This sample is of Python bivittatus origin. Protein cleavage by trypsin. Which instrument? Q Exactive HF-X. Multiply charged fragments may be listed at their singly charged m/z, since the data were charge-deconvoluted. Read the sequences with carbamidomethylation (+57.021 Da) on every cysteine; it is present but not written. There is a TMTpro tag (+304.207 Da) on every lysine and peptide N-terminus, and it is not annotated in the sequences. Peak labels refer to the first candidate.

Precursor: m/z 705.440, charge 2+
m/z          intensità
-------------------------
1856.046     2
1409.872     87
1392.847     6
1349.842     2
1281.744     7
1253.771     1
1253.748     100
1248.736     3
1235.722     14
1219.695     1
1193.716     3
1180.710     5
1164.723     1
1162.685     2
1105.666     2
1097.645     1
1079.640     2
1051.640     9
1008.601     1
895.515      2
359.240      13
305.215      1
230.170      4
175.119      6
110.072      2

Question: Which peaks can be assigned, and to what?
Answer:
  1409.872 precursor
  359.240 y3
  1051.640 b4
  175.119 y1
  1164.723 b5
  305.215 cleaved tag

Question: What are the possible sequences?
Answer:
- AKQDLAR	99%

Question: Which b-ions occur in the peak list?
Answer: b4 and b5.

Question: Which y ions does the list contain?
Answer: y1 and y3.

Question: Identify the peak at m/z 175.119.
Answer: The peak at m/z 175.119 is y1: the last residue (R), charge 1+.